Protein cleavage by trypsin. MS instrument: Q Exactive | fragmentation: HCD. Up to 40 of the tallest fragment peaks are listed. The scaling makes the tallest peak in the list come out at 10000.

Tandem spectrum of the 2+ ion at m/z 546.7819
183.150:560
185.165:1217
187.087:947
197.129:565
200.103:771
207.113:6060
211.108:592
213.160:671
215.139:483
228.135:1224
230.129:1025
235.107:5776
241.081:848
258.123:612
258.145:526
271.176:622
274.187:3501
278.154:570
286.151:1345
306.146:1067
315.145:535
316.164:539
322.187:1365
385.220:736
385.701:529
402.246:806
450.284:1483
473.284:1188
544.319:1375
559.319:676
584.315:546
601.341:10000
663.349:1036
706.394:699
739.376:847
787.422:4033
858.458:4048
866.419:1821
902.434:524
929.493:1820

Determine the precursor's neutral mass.
Neutral mass: 1091.549 Da; formula: (m/z − 1.00728) × 2.

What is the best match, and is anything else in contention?
YAAWGAAVQR
Conf.: 99%

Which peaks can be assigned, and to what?
- 200.10: int GAA
- 207.11: a2
- 228.14: int VQ
- 230.13: int AW-CO
- 235.11: b2
- 258.12: int AW
- 286.15: y2-NH3
- 306.15: b3
- 315.15: int AWG
- 385.22: y3-NH3
- 385.70: y7-NH3++
- 402.25: y3
- 473.28: y4
- 544.32: y5
- 584.32: y6-NH3
- 601.34: y6
- 787.42: y7
- 858.46: y8
- 929.49: y9

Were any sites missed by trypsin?
No, none.

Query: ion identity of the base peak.
Identity of m/z 601.341: y6 - the last 6 residues (GAAVQR), charge 1+.

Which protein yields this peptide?
Uncharacterized protein (LMXM_33_0710, E9B4P1), residues 188 to 197.

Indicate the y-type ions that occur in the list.
y3, y4, y5, y6, y7, y8 and y9.